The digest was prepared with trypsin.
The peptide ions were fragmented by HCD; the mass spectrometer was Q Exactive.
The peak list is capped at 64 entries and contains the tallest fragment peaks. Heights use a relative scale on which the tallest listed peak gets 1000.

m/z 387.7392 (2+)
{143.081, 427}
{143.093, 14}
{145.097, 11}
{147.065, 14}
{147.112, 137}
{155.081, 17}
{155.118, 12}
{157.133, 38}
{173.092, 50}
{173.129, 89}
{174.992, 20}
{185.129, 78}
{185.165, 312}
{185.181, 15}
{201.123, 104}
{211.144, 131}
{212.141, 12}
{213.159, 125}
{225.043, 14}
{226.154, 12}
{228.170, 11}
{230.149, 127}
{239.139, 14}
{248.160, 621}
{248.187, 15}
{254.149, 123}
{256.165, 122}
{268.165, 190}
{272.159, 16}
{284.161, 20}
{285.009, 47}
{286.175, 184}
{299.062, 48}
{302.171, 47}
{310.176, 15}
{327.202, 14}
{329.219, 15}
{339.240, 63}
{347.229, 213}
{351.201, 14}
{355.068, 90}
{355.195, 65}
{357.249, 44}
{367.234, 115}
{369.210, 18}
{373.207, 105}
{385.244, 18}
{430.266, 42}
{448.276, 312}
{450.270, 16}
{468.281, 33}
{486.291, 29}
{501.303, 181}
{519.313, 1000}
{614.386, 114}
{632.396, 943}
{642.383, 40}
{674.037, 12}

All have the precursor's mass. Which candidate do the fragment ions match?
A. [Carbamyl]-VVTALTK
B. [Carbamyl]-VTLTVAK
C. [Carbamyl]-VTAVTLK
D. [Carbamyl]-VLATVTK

D. Matched ions (b and y): 4 for A, 3 for B, 3 for C and 9 for D.

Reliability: fairly confident
Fragment ions: y5 519.31; y6 632.40; y2 248.16; b1 143.08; y4 448.28; y3 347.23; LAT-H2O internal 268.17; LAT internal 286.18; y5-H2O 501.30; y1 147.11; y2-H2O 230.15; ATV-H2O internal 254.15; b2 256.17; y6-H2O 614.39; ATVT internal 373.21; TV internal 201.12; TV-CO internal 173.13; LA internal 185.13; AT internal 173.09; TVT internal 302.17; y4-H2O 430.27; LA-CO internal 157.13; TVT-H2O internal 284.16; LATV internal 385.24; AT-H2O internal 155.08; ATV internal 272.16; y3-H2O 329.22; b3 327.20; a2 228.17; AT-CO internal 145.10